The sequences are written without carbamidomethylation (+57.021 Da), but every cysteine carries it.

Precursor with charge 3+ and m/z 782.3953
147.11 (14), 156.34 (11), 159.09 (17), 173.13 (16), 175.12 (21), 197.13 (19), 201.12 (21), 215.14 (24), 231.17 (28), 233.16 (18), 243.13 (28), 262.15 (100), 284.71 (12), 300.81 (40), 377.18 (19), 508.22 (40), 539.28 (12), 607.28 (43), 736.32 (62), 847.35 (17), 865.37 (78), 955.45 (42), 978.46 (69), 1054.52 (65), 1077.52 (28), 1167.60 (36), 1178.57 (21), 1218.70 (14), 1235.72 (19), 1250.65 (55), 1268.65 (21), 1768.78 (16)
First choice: FLVDHLDDVLTVLEEVMDSR (confident, 99%)
PTMs: none | Molecular formula: C103H165N25O35S | Calculated mass: 2344.1621 Da | Mass error: +0.9 ppm | Intensity explained: 82% | Backbone bonds with an ion: 12 of 19 | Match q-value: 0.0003 | From protein: Ethanolamine-phosphate phospho-lyase (Etnppl, M0R7F6) | Position in protein: 426-445 | Organism: Rattus norvegicus | Observed mass: 2344.164 Da | Order taken from the database: F1-D8
What each peak is:
175.12 → y1
262.15 → y2
377.18 → y3
508.22 → y4
607.28 → y5
736.32 → y6
865.37 → y7
978.46 → y8
1077.52 → y9
1178.57 → y10
955.45 → b8
1054.52 → b9
1167.60 → b10
1268.65 → b11
847.35 → y7-H2O
1250.65 → b11-H2O
233.16 → a2
173.13 → internal-TV-CO
197.13 → internal-LT-H2O
201.12 → internal-TV
215.14 → internal-LT
243.13 → internal-LE

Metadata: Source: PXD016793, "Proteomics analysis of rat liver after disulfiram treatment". Sample species: Rattus norvegicus. Conditions of this sample: strain: Sprague-Dawley; material: liver; treatment: none (standard diet alone); dose: 0 mg/kg body weight; medium: standard diet; time: 12 weeks. The proteins underwent trypsin digestion. Precursors were fragmented using HCD; instrument: Q Exactive.